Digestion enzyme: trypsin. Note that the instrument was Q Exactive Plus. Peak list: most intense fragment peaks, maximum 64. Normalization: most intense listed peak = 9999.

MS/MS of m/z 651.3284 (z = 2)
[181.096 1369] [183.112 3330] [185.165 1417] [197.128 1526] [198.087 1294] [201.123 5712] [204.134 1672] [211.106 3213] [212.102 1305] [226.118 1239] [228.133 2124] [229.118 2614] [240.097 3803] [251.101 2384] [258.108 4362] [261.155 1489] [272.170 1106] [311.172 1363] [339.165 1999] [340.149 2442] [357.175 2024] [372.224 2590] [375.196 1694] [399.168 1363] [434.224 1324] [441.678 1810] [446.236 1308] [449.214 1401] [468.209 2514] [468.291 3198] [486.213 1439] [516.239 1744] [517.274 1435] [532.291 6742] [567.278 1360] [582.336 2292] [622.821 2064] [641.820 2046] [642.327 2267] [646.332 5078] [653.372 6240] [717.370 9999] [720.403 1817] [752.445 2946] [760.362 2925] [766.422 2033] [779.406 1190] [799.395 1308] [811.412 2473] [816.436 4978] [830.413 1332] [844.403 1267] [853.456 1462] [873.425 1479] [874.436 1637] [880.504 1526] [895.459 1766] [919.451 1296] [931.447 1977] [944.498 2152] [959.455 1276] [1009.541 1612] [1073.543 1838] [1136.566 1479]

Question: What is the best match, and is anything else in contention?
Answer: EVEQVANPIM[+15.9949]R
Probability correct: 0.99

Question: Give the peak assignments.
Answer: 201.123: a2 | 211.106: b2-H2O | 229.118: b2 | 339.165: VEQ-H2O internal | 340.149: b3-H2O | 357.175: VEQ internal | 468.209: b4-H2O | 468.291: y4-CH4SO | 486.213: b4 | 532.291: y4 | 567.278: b5-H2O | 582.336: y5-CH4SO | 642.327: parent-H2O 2+ | 646.332: y5 | 653.372: y6-CH4SO | 717.370: y6 | 816.436: y7 | 880.504: y8-CH4SO | 944.498: y8 | 1009.541: y9-CH4SO | 1073.543: y9

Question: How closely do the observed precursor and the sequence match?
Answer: That is an error of -1.8 ppm, since the calculated m/z is 651.3295.

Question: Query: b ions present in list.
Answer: b2 and b4.

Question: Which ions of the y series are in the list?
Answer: y4, y5, y6, y7, y8 and y9.

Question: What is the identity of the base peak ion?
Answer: The ion y6 accounts for m/z 717.370: the last 6 residues (ANPIMR), charge 1+.